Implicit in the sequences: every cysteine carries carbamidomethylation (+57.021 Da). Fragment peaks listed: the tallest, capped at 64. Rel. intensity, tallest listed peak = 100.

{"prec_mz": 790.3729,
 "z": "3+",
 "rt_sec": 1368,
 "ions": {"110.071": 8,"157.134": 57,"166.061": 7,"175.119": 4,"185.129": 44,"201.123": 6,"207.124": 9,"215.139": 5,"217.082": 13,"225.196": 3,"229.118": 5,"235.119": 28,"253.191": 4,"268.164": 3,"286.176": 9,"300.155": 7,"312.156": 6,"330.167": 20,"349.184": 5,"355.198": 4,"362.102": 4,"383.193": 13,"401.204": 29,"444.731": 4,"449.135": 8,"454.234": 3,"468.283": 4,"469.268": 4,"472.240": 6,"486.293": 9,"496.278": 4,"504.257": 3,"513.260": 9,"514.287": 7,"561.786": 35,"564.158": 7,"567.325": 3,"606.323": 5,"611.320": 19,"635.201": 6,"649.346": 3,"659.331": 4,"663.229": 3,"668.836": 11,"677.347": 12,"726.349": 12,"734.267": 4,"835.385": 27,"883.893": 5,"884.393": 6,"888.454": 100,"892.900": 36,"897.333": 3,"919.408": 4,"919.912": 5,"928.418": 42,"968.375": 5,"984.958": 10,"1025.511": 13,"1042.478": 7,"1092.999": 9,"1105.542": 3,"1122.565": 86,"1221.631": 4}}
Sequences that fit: {"ALTDLADSMDDVPHPNASAVSSR": 0.99}
Molecular formula: C97H157N29O38S
Theoretical neutral mass: 2368.0965 Da
Precursor mass error: +0.2 ppm
Share of listed intensity explained: 90%
Bond coverage: 15 of 22
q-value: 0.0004
Protein: DNA replication licensing factor MCM3 (MCM3, P24279)
Position in protein: 128-150
Taxon: Saccharomyces cerevisiae
Precursor neutral mass: 2368.097 Da
Stretches of unproven order: A1-L2, S8-M9, P15-A17, S18-V20
Marked peaks: imm H = 110.071, a_2 = 157.134, y_1 = 175.119, b_2 = 185.129, DL-CO internal = 201.123, PH-CO internal = 207.124, LT internal = 215.139, TD internal = 217.082, DL internal = 229.118, PH internal = 235.119, b_3-H2O = 268.164, b_3 = 286.176, DLA internal = 300.155, DVP internal = 312.156, LTD internal = 330.167, y_3 = 349.184, MDD internal = 362.102, b_4-H2O = 383.193, b_4 = 401.204, y_9^2 = 444.731, DSMD internal = 449.135, a_5 = 486.293, b_5-H2O = 496.278, y_10-H2O^2 = 504.257, y_10^2 = 513.260, b_5 = 514.287, y_11^2 = 561.786, y_6 = 606.323, y_12^2 = 611.320, y_13^2 = 668.836, y_14^2 = 726.349, y_16^2 = 835.385, y_17-H2O^2 = 883.893, y_17-H2O^2 13C = 884.393, y_9 = 888.454, y_17^2 = 892.900, y_18-H2O^2 = 919.408, y_18-NH3^2 = 919.912, y_18^2 = 928.418, y_19^2 = 984.958, y_10 = 1025.511, y_20^2 = 1042.478, y_21^2 = 1092.999, y_11-NH3 = 1105.542, y_11 = 1122.565, y_12 = 1221.631

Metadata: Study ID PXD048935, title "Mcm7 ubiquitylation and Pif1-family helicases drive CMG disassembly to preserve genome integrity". Sample: Saccharomyces cerevisiae. Recorded for this sample: strain: W303 background; material: cell extract immunoprecipitate; time: mid S-phase; extract: IgG immunoprecipitation, gel lane cut into 40 slices. Protease for the digest: trypsin. Data acquired on Orbitrap Exploris 480.